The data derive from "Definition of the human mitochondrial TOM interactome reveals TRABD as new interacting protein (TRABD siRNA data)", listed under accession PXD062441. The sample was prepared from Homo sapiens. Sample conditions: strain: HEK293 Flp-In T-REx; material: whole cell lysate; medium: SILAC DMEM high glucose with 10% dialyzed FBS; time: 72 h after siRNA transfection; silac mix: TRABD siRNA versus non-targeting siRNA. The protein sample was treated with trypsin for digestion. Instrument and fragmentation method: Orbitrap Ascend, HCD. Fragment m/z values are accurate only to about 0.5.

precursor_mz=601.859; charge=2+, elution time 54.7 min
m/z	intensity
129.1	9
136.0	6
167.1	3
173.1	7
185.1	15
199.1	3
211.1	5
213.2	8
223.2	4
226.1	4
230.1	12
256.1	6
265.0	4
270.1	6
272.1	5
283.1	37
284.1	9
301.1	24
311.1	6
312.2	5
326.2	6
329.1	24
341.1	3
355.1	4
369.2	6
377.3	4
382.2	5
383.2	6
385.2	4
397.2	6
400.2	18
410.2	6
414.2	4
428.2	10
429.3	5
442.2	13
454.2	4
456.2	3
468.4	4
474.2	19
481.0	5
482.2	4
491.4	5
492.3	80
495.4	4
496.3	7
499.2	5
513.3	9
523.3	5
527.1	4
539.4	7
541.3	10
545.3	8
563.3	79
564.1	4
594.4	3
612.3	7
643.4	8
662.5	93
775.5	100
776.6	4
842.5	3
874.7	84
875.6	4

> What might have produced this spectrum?
GDGVVLVAPPLR(+10)
ID confidence: secure

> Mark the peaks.
185.1,y1
492.3,y4
563.3,y5
662.5,y6
775.5,y7
874.7,y8
173.1,b2
230.1,b3
329.1,b4
428.2,b5
541.3,b6
377.3,y3-H2O
474.2,y4-H2O
311.1,b4-H2O
410.2,b5-H2O
523.3,b6-H2O
301.1,a4
400.2,a5
513.3,a6
776.6,y7 iso1
875.6,y8 iso1

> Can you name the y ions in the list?
y1, y4, y5, y6, y7 and y8.

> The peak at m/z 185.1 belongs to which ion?
You are looking at y1 at m/z 185.1, which corresponds to the last residue (R), charge 1+.

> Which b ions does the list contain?
b2, b3, b4, b5 and b6.